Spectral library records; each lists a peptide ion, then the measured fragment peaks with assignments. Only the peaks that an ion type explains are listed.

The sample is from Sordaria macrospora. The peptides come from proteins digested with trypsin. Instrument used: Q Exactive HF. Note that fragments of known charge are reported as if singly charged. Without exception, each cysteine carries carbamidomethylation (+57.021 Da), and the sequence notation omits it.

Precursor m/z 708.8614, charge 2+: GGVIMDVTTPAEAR
959.480;100 y9
1090.521;99 y10
745.385;95 y7
214.119;82 b3
844.454;53 y8
543.290;53 y5
644.333;33 y6
327.203;26 b4
299.209;25 a4
246.157;23 y2
360.159;16 int IMD
175.120;12 y1
1203.600;12 y11
526.262;12 y5-NH3
217.137;11 int IM-CO
186.124;9 a3
199.108;6 int TP
129.103;6 int GV-CO
245.132;6 int IM
430.248;6 a5
185.166;6 int VI-CO
169.098;6 int PA
573.271;5 b6
247.074;5 int MD
458.239;4 b5
298.140;4 int PAE
201.124;3 int VT
1072.502;3 y10-H2O
203.103;3 int TT
157.097;3 int GV
555.260;3 b6-H2O
459.229;3 int VIMD
183.113;2 int VT-H2O
627.312;2 y6-NH3
545.273;2 a6
942.455;2 y9-NH3
672.337;2 b7
213.161;2 int VI
Chance of being right: 99%

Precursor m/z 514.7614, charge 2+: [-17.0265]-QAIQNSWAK
86.097;100 imm L/I
605.305;37 y5
716.339;31 y6-NH3
218.150;26 y2
733.364;24 y6
715.350;21 y6-H2O
268.166;19 a3
491.262;19 y4
147.113;19 y1
101.072;14 imm Q
296.161;12 b3
404.230;10 y3
159.092;10 imm W
242.150;9 int IQ
130.087;8 y1-NH3
588.280;8 y5-NH3
84.045;7 a1
129.103;7 y1-H2O
183.076;6 b2
388.161;5 int NSW
243.109;5 int QN
155.082;5 a2
84.081;5 imm K-NH3
313.187;5 int AIQ
200.140;4 y2-H2O
274.119;3 int SW
330.142;3 int QNS
202.083;3 int NS
367.187;2 y6^2
424.220;2 b4
607.289;2 b6-H2O
370.151;2 int NSW-H2O
625.293;2 b6
415.216;2 y7-NH3^2
312.131;1 int QNS-H2O
846.452;1 y7
Chance of being right: 99%

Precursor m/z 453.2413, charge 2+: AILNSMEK
157.134;100 a2
86.097;74 imm L/I
721.356;49 y6
185.129;24 b2
608.272;17 y5
494.230;11 y4
315.167;9 int LNS
147.113;9 y1
258.146;8 y2-H2O
129.103;8 y1-H2O
276.156;7 y2
228.135;6 int LN
407.196;5 y3
297.156;5 int LNS-H2O
84.082;4 imm K-NH3
130.087;4 y1-NH3
84.045;4 imm E-H2O
462.167;3 int NSME
591.248;3 y5-NH3
102.056;3 imm E
704.332;3 y6-NH3
219.079;3 int SM
348.124;2 int SME
834.438;1 y7
191.085;1 int SM-CO
476.216;1 y4-H2O
104.054;1 imm M
361.180;1 y6^2
202.083;1 int NS
87.056;1 imm N
Chance of being right: 99%